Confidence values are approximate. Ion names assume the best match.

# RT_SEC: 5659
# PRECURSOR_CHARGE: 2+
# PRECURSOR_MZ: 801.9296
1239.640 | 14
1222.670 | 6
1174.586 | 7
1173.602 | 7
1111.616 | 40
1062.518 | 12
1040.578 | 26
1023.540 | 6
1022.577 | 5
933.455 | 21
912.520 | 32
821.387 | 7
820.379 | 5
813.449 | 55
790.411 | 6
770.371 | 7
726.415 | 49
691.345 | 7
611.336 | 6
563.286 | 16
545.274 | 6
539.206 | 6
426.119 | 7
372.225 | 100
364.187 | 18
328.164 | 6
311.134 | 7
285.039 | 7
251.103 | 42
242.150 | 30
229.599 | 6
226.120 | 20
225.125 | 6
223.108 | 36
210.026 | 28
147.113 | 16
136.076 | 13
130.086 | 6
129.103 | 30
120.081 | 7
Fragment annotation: y1 +K 147.11; y3 +PQ 372.23; y7 726.42; y8 +S 813.45; y9 +V 912.52; y10 +Q 1040.58; y11 +A 1111.62; b2 +SY 251.10; b3 +L 364.19; b5 +QA 563.29; b6 +Q 691.35; b7 +V 790.41; y1-H2O 129.10; y1-NH3 130.09; y10-H2O 1022.58; y10-NH3 1023.54; y12-H2O^2+ 611.34; b5-H2O 545.27; a2 223.11; int PQ 226.12; int LQ 242.15; int QAQ 328.16; Imm-Y 136.08
Proposed sequence: SYLQAQVSPGSIPQK (almost certain)
Modified residues: none
Formula: C71H115N19O23
Calculated mass: 1601.8413 Da
Share of listed intensity explained: 78%
Bonds covered: 9 of 14
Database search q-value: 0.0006
Source protein: Peroxisomal acyl-coenzyme A oxidase 2 (Acox2, Q9QXD1)

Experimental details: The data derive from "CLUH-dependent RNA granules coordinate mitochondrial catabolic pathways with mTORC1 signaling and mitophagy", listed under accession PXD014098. Sample source (organism): Mus musculus. Experimental condition: material: primary hepatocytes; genotype: liver-specific Cluh knockout. Digestion: trypsin. Spectra were acquired by HCD fragmentation; the instrument was Q Exactive.